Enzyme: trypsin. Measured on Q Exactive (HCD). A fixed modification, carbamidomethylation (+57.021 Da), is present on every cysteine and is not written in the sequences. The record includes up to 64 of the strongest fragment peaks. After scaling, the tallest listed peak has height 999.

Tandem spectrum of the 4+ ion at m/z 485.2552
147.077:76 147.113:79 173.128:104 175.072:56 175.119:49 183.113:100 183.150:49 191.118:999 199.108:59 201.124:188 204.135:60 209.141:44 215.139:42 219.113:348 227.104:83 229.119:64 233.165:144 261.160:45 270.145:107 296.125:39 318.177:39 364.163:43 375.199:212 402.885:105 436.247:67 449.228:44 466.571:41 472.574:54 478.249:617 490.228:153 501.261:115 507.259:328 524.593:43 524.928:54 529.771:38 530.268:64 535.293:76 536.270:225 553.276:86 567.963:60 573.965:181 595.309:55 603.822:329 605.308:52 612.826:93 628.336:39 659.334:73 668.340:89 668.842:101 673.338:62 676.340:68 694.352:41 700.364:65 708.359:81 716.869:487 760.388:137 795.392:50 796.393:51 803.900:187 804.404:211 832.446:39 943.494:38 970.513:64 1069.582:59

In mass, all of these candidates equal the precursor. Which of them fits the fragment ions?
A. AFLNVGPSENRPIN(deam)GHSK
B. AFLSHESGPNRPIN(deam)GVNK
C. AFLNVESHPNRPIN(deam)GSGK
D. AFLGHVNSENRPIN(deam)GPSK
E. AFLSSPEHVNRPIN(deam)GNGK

Candidate E: AFLSSPEHVNRPIN(deam)GNGK.

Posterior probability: 98%
Ions assigned:
a2	191.118
y13+++	478.249
y13++	716.869
b2	219.113
y11++	603.822
y14+++	507.259
y15+++	536.270
y4	375.199
y15++ iso1	804.404
internal-LS	201.124
y15++	803.900
y16+++	573.965
y5	490.228
internal-FL-CO	233.165
y14++	760.388
y11+++	402.885
internal-LS-CO	173.128
b12++ iso1	668.842
internal-LS-H2O	183.113
b12++	668.340
internal-PE	227.104
y13-NH3++	708.359
y1	147.113
internal-SS-CO	147.077
y10++	535.293
b12-H2O++	659.334
y7	700.364
internal-IN(deam)	229.119
y9	970.513
y2	204.135
y10	1069.582
internal-PE-CO	199.108
internal-SS	175.072
y11-NH3++	595.309
y15-NH3++	795.392
internal-FL	261.160
internal-PEH	364.163
y3	318.177